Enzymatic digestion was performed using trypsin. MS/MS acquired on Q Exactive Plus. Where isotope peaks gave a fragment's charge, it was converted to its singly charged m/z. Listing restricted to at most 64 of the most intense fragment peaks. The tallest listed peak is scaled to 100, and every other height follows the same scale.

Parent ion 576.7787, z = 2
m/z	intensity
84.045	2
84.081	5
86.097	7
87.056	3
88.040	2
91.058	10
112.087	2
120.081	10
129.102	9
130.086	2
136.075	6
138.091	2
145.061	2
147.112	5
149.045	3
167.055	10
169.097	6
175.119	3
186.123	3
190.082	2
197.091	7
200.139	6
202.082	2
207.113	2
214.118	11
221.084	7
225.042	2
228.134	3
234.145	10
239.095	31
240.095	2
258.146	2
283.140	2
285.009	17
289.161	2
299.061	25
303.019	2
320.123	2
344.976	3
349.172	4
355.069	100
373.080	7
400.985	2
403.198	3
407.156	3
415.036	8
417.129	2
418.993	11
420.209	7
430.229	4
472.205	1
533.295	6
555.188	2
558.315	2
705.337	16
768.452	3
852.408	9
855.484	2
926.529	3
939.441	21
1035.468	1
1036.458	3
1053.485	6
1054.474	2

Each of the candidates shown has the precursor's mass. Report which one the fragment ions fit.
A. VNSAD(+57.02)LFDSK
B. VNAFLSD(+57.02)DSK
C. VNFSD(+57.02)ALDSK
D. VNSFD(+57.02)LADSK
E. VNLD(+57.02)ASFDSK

Chosen: D (VNSFD(+57.02)LADSK). Matched fragment ions of the b and y series: 7 for A, 6 for B, 8 for C, 10 for D and 6 for E.

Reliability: 90%
Peak assignments: y1 +K = 147.112, y2 +S = 234.145, y3 +D = 349.172, y4 +A = 420.209, y5 +L = 533.295, y6 +D(+57.02) = 705.337, y7 +F = 852.408, y8 +S = 939.441, y9 +N = 1053.485, b2 +VN = 214.118, y1-H2O = 129.102, y1-NH3 = 130.086, y5-H2O^2+ = 258.146, y9-H2O = 1035.468, y9-NH3 = 1036.458, b2-NH3 = 197.091, b3-H2O = 283.140, a2 = 186.123, int. SFD(+57.02) = 407.156, int. D(+57.02)LAD = 472.205, Imm-K-NH3 = 84.081, Imm-L/I = 86.097, Imm-N = 87.056, Imm-D = 88.040, Imm-F = 120.081